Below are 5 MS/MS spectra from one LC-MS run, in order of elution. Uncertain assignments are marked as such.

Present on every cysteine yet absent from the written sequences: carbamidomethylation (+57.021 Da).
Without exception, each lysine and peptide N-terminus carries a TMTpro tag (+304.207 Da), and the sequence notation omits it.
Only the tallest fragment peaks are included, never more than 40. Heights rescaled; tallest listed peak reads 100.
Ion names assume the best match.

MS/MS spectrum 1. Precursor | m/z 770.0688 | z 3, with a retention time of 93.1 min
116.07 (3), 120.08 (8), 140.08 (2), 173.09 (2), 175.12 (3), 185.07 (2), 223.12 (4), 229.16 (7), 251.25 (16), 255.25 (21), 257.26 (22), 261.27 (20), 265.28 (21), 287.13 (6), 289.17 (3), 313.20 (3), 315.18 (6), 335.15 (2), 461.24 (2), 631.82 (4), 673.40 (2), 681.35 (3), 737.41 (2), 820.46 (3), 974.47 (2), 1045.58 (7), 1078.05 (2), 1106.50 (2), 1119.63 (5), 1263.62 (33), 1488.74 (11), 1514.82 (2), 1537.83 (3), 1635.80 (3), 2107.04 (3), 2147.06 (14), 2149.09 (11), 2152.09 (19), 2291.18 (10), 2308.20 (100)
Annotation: y1 at 175.12, y5 at 461.24, y7 at 673.40, y8 at 820.46, y10 at 1045.58, b8 at 1263.62, b10 at 1488.74, b11 at 1635.80, precursor at 2308.20, immonium F at 120.08
Interpretation: RPTEICSDPQFIVGGATR
Certainty: probable
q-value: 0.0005 | Organism: Cricetulus griseus

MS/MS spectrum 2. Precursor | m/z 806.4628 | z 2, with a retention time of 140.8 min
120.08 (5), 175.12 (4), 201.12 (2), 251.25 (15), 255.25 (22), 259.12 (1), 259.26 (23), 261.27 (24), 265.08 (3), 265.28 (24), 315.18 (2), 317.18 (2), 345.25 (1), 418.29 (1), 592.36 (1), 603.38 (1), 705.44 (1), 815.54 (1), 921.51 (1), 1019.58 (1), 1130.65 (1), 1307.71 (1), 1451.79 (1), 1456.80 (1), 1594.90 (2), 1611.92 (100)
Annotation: y1 at 175.12, y8 at 921.51, b1 at 418.29, b6 at 1019.58, precursor at 1611.92, immonium F at 120.08
Interpretation: LCLQSIAFISR
Certainty: probable
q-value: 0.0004 | Organism: Cricetulus griseus

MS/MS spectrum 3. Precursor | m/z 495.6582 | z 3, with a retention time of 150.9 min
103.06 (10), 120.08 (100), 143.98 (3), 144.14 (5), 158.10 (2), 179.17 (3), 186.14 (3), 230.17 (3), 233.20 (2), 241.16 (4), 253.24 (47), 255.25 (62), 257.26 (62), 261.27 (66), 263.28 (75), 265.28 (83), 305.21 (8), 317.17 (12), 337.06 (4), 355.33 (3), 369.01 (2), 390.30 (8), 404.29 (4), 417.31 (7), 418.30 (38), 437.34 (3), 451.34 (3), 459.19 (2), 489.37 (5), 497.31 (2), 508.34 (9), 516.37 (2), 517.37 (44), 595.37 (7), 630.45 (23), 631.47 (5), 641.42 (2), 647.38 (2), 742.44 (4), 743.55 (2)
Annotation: y2 at 508.34, y3 at 595.37, y4 at 742.44, b1 at 418.30, b2 at 517.37, b3 at 630.45, a1 at 390.30, a2 at 489.37, immonium F at 120.08, intact tag at 305.21
Interpretation: LVLIFSGK
Certainty: possible
Not ruled out: LVLLFSGK - possible

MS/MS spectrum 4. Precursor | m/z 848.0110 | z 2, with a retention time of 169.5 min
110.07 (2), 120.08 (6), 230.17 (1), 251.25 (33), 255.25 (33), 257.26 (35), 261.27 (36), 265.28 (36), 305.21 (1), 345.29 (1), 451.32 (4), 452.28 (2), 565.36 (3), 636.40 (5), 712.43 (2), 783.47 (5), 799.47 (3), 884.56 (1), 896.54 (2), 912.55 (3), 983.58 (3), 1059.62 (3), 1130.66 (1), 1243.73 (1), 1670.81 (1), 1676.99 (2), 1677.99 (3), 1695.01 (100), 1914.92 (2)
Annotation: y1 at 451.32, y3 at 636.40, y4 at 783.47, y5 at 896.54, y6 at 983.58, y7 at 1130.66, y8 at 1243.73, b1 at 452.28, b2 at 565.36, b3 at 712.43, b4 at 799.47, b5 at 912.55, b6 at 1059.62, a5 at 884.56, precursor at 1695.01, immonium F at 120.08, intact tag at 305.21
Interpretation: FLFSLFGQK
Certainty: probable
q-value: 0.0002 | Organism: Cricetulus griseus

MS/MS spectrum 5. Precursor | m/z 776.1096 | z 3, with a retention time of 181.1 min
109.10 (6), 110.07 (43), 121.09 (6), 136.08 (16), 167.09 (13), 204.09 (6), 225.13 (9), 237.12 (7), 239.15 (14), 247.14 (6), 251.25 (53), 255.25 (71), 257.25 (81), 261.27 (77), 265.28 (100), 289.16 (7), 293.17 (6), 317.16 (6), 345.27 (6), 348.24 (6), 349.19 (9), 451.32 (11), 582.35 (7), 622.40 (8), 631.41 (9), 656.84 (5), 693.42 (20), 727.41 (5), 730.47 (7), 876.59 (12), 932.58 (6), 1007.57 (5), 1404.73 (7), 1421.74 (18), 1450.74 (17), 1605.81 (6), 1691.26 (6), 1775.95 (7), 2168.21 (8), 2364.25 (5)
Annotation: y1 at 451.32, y2 at 582.35, b4 at 631.41, b5 at 730.47
Interpretation: VAVGVNACVDVVISGMK
Certainty: likely
Not ruled out: PPHLRHRESWSSTK - unlikely

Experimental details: The origin of the sample is Cricetulus griseus. Experimental condition: run type: fraction series; strain: CHO-K1 GS; material: cells; extract: tryptic peptides, high pH reversed-phase fraction; fraction: fraction 4. The digestion used trypsin. The measurements were made on timsTOF Pro.